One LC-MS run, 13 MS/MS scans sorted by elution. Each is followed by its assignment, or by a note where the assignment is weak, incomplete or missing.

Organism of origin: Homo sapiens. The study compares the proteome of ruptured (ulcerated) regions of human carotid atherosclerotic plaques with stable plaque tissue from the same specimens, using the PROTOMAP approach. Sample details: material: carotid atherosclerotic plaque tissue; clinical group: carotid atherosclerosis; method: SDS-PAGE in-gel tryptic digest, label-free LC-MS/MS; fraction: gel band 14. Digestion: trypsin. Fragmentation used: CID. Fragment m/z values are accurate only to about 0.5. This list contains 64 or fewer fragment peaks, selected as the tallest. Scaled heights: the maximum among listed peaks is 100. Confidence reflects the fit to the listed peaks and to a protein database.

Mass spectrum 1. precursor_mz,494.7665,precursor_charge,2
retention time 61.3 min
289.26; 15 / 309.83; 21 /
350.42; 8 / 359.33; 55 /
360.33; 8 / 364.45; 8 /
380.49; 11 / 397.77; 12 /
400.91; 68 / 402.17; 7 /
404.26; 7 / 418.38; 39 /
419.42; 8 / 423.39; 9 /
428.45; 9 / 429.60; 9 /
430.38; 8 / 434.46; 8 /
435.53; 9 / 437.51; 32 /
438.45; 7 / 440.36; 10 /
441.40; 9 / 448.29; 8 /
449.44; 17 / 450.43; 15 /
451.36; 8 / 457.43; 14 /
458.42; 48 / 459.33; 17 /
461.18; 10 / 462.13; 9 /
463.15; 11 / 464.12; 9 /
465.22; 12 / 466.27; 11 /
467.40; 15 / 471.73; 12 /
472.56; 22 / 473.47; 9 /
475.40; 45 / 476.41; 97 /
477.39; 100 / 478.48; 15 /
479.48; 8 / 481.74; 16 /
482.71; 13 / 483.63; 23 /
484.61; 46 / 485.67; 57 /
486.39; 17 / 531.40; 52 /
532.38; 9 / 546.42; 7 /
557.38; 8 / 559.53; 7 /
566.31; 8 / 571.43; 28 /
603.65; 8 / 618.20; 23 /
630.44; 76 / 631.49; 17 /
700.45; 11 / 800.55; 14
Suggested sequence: GMK(ac)VIENR [0.90]
Peak annotations:
289.26: y2
359.33: b3
360.33: b3 isotope
400.91: y6++
418.38: y3
419.42: y3 isotope
440.36: b4-H2O
458.42: b4
459.33: b4 isotope
485.67: precursor-H2O++
531.40: y4
532.38: y4 isotope
571.43: b5
630.44: y5
631.49: y5 isotope
700.45: b6
800.55: y6

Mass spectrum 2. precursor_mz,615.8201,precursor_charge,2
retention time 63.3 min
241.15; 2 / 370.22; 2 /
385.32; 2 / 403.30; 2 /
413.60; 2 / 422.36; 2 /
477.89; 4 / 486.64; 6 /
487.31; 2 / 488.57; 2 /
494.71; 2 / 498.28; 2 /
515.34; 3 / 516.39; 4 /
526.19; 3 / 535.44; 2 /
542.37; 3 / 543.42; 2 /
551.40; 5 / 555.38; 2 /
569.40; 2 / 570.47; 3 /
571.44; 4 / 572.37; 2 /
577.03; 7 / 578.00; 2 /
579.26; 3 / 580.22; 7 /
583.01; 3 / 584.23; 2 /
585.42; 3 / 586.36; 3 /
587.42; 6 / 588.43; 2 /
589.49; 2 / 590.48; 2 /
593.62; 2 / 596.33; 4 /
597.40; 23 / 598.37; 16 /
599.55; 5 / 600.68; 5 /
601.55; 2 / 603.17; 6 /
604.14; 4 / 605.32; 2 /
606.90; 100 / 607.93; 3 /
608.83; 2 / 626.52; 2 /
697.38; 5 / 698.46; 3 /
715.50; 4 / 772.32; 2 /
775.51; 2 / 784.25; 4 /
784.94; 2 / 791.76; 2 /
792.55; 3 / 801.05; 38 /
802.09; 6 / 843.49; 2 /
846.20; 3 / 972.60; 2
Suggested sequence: EEEQQALQKK [0.99]
Peak annotations:
241.15: b2-H2O
403.30: y3
498.28: b4-H2O
516.39: y4
570.47: y5-NH3
587.42: y5
588.43: y5 isotope
606.90: precursor-H2O++
697.38: b6-H2O
715.50: y6
843.49: y7
972.60: y8

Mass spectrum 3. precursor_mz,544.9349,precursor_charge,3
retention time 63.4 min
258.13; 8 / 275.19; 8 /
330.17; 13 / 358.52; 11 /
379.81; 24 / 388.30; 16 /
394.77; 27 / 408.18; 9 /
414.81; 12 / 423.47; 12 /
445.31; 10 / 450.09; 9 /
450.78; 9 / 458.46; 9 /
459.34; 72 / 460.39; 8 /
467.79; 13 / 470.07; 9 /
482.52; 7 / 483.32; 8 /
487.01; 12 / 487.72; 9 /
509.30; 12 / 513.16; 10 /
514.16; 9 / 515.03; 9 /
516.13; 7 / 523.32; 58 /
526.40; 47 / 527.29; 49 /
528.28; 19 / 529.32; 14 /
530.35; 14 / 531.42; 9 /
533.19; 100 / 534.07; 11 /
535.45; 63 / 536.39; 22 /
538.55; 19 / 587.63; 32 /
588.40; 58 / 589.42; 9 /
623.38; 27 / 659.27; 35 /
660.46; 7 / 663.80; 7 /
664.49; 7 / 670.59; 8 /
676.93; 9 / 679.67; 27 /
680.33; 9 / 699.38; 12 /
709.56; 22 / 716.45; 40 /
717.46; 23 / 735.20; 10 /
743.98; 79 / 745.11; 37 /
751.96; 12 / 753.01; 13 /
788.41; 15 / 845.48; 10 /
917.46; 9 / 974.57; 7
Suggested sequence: C(cam)KQLEEEQQ(deam)ALQK [0.95]
Peak annotations:
275.19: y2
330.17: b5++
388.30: y3
394.77: b6++
423.47: y7++
459.34: y4
460.39: y4 isotope
487.72: y8++
523.32: b8++
530.35: b4
587.63: b9++
588.40: y5
589.42: y5 isotope
623.38: b10++
659.27: b5
660.46: b5 isotope
663.80: y11-H2O++
699.38: y6-NH3
716.45: y6
717.46: y6 isotope
743.98: b12++
788.41: b6
845.48: y7
917.46: b7
974.57: y8

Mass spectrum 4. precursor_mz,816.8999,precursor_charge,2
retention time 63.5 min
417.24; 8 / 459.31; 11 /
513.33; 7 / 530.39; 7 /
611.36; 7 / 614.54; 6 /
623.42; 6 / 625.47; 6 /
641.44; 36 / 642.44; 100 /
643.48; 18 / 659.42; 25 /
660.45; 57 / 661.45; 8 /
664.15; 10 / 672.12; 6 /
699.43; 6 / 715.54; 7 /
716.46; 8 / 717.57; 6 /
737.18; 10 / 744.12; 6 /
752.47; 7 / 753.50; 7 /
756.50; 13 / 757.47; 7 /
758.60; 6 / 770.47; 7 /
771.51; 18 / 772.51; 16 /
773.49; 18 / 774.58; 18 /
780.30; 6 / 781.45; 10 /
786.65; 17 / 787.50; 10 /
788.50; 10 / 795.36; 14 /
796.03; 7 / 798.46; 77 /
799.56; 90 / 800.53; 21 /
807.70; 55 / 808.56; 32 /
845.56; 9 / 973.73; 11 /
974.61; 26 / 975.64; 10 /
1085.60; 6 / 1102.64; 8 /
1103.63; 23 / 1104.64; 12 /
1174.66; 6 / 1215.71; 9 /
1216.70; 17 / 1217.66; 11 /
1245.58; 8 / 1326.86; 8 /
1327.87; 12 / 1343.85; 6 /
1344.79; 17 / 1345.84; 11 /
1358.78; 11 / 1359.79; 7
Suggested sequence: C(cam)KQLEEEQQ(deam)ALQK [0.65] / C(cam)KQLEEEQ(deam)QALQK [0.35]
Positional isomers that this scan does not fully resolve.
Peak annotations (first sequence):
417.24: b3
459.31: y4
513.33: b4-NH3
530.39: b4
623.42: b10++
641.44: b5-H2O
642.44: b5-NH3
643.48: b5-NH3 isotope
659.42: b5
699.43: y6-NH3
716.46: y6
737.18: y12++
770.47: b6-H2O
771.51: b6-NH3
788.50: b6
807.70: precursor-H2O++
845.56: y7
974.61: y8
975.64: y8 isotope
1085.60: y9-H2O
1103.63: y9
1104.64: y9 isotope
1174.66: b9
1216.70: y10
1217.66: y10 isotope
1245.58: b10
1326.86: y11-H2O
1344.79: y11
1345.84: y11 isotope
1358.78: b11
1359.79: b11 isotope

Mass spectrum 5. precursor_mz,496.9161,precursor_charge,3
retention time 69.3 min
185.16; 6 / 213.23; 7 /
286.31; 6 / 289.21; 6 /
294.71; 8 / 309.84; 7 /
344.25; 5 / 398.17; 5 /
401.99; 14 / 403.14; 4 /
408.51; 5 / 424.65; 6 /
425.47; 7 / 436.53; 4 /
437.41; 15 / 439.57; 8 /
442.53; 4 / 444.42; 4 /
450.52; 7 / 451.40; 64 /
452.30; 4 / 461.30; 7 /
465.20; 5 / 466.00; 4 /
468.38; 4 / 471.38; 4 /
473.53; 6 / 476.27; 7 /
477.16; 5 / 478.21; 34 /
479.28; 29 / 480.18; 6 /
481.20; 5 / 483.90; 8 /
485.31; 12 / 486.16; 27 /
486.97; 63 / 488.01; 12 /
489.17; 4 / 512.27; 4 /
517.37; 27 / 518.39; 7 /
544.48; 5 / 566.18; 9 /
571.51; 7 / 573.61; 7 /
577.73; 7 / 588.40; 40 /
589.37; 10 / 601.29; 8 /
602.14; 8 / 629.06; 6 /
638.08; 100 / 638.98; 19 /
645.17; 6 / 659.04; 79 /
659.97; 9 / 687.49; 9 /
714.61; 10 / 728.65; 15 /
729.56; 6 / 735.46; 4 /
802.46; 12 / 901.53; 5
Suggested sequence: KATDAEADVAS(fo)LNR [0.90]
Peak annotations:
289.21: y2
294.71: y5++
401.99: y7++ or b8++
437.41: y8++
451.40: b9++
486.97: b10++
517.37: y4
518.39: y4 isotope
544.48: b11++
588.40: y5
589.37: y5 isotope
687.49: y6
802.46: y7 or b8
901.53: b9

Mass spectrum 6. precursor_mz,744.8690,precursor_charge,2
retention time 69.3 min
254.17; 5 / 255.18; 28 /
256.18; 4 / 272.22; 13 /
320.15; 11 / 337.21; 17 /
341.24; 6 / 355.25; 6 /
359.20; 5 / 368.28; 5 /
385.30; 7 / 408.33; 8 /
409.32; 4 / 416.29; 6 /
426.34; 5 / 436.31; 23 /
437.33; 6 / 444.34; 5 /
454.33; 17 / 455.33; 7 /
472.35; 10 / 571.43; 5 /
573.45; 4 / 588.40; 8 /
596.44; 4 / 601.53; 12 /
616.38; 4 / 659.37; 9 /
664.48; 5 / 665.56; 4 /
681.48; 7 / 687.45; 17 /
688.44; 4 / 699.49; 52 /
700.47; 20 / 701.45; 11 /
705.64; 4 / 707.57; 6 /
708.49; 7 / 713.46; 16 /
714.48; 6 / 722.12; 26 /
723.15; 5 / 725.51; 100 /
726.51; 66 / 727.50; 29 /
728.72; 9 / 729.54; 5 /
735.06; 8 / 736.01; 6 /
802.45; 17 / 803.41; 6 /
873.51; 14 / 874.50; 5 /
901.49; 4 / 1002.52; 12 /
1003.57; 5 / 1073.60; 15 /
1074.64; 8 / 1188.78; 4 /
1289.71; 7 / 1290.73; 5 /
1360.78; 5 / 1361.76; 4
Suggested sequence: KATDAEADVAS(fo)LNR [0.35]
Peak annotations:
272.22: y2-NH3
385.30: y3-NH3
416.29: b4
571.43: y5-NH3
588.40: y5
616.38: b6
659.37: a7
687.45: y6 or b7
802.45: y7 or b8
873.51: y8
874.50: y8 isotope
901.49: b9
1002.52: y9
1003.57: y9 isotope
1073.60: y10
1074.64: y10 isotope
1289.71: y12
1290.73: y12 isotope
1360.78: y13
1361.76: y13 isotope

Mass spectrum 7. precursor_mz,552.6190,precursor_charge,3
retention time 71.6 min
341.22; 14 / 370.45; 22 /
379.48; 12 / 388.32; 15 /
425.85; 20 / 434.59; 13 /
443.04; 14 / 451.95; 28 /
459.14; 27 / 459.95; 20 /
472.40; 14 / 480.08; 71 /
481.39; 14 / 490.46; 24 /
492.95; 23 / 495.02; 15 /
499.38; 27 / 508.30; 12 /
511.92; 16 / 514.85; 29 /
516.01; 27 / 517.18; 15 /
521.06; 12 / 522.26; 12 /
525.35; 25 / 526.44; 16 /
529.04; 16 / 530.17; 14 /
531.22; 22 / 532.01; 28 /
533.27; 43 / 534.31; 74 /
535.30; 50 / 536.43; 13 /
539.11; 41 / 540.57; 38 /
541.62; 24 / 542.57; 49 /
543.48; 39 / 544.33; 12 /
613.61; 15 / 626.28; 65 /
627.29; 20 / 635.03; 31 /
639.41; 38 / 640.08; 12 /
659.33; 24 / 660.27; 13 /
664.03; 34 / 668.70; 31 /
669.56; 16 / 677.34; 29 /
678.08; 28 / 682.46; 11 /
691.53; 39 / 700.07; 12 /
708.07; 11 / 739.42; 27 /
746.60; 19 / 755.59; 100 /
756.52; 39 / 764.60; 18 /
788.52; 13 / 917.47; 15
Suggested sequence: C(pam)KQVEEELTHLQK [0.75]
Peak annotations:
388.32: y3
459.14: b7++
499.38: y8++
525.35: y4
613.61: y10++
626.28: y5
627.29: y5 isotope
635.03: b10++
659.33: b5
660.27: b5 isotope
677.34: y11++
691.53: b11++
739.42: y6
755.59: b12++
917.47: b7

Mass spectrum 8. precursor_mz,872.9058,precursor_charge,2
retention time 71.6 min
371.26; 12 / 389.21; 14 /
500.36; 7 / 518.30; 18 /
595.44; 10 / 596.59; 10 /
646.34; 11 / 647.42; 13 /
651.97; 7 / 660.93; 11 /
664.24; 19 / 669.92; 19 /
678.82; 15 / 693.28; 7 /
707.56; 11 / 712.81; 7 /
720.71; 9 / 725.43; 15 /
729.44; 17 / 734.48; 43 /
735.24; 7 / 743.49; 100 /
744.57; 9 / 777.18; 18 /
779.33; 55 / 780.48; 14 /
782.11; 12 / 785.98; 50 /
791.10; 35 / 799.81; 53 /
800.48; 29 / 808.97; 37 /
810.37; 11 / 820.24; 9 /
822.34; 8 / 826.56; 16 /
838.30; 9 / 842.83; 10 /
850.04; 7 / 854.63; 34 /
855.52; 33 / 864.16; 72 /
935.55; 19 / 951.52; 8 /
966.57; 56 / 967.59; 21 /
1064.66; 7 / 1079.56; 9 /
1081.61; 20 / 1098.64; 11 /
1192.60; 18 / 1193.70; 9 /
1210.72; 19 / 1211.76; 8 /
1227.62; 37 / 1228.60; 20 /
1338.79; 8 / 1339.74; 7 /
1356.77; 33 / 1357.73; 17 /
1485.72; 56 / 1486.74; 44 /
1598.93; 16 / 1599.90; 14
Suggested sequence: YS(fo)QKEDRYEEEIK [0.50] / (fo)-YSQKEDRYEEEIK [0.40]
Positional isomers that this scan does not fully resolve.
Peak annotations (first sequence):
371.26: y3-H2O
389.21: y3 or b3-H2O
500.36: y4-H2O
518.30: y4 or b4-NH3
646.34: b5-H2O
647.42: y5 or b5-NH3
664.24: b5
669.92: y10++ or b10-H2O++
743.49: b11++
779.33: b6
780.48: b6 isotope
810.37: y6
864.16: precursor-H2O++
935.55: b7
966.57: y7
967.59: y7 isotope
1064.66: y8-NH3
1081.61: y8
1098.64: b8
1192.60: y9-H2O
1193.70: y9-H2O isotope
1210.72: y9
1211.76: y9 isotope
1227.62: b9
1228.60: b9 isotope
1356.77: b10
1357.73: b10 isotope
1485.72: b11
1486.74: b11 isotope
1598.93: b12
1599.90: b12 isotope

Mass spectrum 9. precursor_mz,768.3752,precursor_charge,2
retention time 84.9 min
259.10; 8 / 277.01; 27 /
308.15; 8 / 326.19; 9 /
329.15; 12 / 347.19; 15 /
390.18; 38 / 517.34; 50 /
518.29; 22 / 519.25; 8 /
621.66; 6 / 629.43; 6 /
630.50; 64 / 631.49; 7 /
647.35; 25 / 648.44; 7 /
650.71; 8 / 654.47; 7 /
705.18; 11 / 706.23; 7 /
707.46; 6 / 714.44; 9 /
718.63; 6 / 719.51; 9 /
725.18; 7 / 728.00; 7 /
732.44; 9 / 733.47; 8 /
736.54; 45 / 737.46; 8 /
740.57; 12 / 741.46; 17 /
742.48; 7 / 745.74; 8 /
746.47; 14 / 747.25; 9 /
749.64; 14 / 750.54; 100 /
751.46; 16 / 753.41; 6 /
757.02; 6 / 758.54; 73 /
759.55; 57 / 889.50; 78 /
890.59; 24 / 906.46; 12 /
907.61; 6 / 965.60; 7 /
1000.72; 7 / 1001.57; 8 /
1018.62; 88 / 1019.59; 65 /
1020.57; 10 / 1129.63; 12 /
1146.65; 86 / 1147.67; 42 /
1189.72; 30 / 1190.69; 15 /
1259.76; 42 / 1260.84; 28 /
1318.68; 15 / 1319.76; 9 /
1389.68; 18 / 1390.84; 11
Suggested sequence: M(ox)ELQEMQLK(ac)EAK [0.45] / M(ox)EIQEMQLK(ac)EAK [0.45]
The sequence fits with Ile and with Leu.
Peak annotations (first sequence):
259.10: b2-H2O
277.01: b2
329.15: y3-H2O
347.19: y3
390.18: b3
517.34: y4
518.29: b4
519.25: b4 isotope
629.43: b5-H2O
630.50: y5
631.49: y5 isotope
647.35: b5
648.44: b5 isotope
740.57: y6-H2O
741.46: y6-NH3
742.48: y6-NH3 isotope
758.54: y6
889.50: y7
890.59: y7 isotope
906.46: b7
907.61: b7 isotope
1000.72: y8-H2O
1018.62: y8
1129.63: y9-NH3
1146.65: y9
1147.67: y9 isotope
1189.72: b9
1190.69: b9 isotope
1259.76: y10
1260.84: y10 isotope
1318.68: b10
1319.76: b10 isotope
1389.68: b11
1390.84: b11 isotope

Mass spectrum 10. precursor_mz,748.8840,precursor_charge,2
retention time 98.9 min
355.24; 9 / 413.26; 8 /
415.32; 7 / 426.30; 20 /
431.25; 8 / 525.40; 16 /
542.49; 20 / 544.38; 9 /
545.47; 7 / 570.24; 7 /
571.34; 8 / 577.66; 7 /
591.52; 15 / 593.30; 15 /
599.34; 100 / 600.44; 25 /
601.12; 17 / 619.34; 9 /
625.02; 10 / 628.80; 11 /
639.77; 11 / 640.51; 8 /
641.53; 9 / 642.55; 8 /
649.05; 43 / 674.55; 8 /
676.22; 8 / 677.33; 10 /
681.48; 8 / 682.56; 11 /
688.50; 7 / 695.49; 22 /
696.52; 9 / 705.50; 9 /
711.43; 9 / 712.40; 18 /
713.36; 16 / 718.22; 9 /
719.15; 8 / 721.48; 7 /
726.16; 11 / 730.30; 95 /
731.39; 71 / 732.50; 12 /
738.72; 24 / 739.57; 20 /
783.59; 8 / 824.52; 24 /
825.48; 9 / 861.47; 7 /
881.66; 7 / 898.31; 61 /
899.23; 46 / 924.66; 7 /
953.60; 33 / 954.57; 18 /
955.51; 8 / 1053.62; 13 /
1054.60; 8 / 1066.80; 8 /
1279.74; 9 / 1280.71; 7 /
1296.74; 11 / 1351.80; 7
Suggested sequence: SIDDLEEK(ac)VAHAK [0.90]
Peak annotations:
355.24: y3
413.26: b4-H2O
426.30: y4
431.25: b4
525.40: y5
544.38: b5
591.52: y10++
649.05: y11++
695.49: y6
696.52: y6 isotope
705.50: y12++
824.52: y7
825.48: y7 isotope
953.60: y8
954.57: y8 isotope
1053.62: b9-H2O
1066.80: y9
1279.74: b11
1280.71: b11 isotope
1296.74: y11

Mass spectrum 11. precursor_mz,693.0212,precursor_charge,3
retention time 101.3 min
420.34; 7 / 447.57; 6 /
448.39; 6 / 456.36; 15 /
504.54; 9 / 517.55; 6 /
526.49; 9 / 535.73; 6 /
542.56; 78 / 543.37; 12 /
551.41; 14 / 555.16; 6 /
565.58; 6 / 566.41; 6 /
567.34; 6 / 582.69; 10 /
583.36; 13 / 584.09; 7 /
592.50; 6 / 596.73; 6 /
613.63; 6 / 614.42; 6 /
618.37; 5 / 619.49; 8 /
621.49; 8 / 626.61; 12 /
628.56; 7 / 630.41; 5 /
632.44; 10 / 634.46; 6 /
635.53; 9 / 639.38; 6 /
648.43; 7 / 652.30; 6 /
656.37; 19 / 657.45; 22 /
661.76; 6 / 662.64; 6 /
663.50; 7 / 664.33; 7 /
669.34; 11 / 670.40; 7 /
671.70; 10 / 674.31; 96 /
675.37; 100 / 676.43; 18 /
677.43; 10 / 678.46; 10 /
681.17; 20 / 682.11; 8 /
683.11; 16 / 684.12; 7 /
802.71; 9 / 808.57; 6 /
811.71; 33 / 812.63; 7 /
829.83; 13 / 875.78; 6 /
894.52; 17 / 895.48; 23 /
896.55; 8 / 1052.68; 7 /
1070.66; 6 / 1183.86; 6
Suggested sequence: LTLQPVDN(deam)STISLQM(ox)GTNK [0.60] / LTLQPVDNSTISLQM(ox)GTN(deam)K [0.15]
Positional isomers that this scan does not fully resolve.
Peak annotations (first sequence):
456.36: b4
504.54: y9++
535.73: b10++
566.41: y5
583.36: b11-H2O++
592.50: b11++
634.46: b6-H2O
652.30: b6
811.71: y15++
829.83: b15++
894.52: y8
1070.66: b10

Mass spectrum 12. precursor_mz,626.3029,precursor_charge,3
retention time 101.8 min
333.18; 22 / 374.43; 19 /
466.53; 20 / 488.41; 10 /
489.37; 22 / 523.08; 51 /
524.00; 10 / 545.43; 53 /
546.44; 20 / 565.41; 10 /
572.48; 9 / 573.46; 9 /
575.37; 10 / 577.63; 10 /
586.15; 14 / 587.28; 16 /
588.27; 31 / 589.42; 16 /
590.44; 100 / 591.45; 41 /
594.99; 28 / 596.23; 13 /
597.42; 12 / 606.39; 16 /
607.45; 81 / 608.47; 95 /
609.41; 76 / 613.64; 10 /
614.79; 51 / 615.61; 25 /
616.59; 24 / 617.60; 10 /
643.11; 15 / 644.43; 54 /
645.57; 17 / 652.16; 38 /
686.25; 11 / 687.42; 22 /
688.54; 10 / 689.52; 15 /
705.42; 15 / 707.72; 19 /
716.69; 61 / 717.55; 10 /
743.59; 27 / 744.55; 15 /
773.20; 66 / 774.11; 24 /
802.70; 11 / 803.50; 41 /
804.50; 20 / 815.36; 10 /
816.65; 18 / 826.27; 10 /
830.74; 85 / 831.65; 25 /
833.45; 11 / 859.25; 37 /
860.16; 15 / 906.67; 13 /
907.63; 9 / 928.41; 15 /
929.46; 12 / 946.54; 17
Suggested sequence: C(cam)GDLEEELKNVTN(deam)NLK [0.70] / C(cam)GDLEEELKNVTNN(deam)LK [0.25]
Positional isomers that this scan does not fully resolve.
Peak annotations (first sequence):
333.18: b3
374.43: y3
466.53: y8++
489.37: y4
523.08: y9++
575.37: b5
590.44: y5
591.45: y5 isotope
594.99: b10++
644.43: b11++
652.16: y11++
689.52: y6
716.69: y12++
773.20: y13++
803.50: y7
804.50: y7 isotope
815.36: b7-H2O
830.74: y14++
833.45: b7
859.25: y15++
946.54: b8

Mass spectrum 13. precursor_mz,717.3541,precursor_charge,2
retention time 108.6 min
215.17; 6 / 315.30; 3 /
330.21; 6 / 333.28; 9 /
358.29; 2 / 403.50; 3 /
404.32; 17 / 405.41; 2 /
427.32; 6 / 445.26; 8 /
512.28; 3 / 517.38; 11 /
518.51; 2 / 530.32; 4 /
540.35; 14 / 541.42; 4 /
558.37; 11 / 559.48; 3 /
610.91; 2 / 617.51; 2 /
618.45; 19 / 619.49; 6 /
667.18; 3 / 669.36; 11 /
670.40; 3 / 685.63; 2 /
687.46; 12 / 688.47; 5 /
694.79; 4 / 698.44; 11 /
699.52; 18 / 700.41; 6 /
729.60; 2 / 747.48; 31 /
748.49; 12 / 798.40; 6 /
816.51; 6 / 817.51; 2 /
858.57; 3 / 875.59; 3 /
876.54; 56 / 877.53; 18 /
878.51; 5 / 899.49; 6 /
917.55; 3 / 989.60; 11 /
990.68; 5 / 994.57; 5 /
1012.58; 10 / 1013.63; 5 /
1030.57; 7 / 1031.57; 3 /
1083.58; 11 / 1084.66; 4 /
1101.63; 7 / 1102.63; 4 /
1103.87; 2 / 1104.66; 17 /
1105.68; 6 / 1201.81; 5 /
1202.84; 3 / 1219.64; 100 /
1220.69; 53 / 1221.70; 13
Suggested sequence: TIDDLEETLAS(fo)AK [0.90]
Peak annotations:
215.17: b2
315.30: y3-H2O
330.21: b3
333.28: y3
404.32: y4
405.41: y4 isotope
427.32: b4-H2O
445.26: b4
517.38: y5
518.51: y5 isotope
530.32: a5
540.35: b5-H2O
541.42: b5-H2O isotope
558.37: b5
559.48: b5 isotope
618.45: y6
619.49: y6 isotope
669.36: b6-H2O
670.40: b6-H2O isotope
687.46: b6
688.47: b6 isotope
747.48: y7
748.49: y7 isotope
798.40: b7-H2O
816.51: b7
817.51: b7 isotope
858.57: y8-H2O
876.54: y8
877.53: y8 isotope
899.49: b8-H2O
917.55: b8
989.60: y9
990.68: y9 isotope
1012.58: b9-H2O
1013.63: b9-H2O isotope
1030.57: b9
1031.57: b9 isotope
1083.58: b10-H2O
1084.66: b10-H2O isotope
1101.63: b10
1102.63: b10 isotope
1104.66: y10
1105.68: y10 isotope
1219.64: y11
1220.69: y11 isotope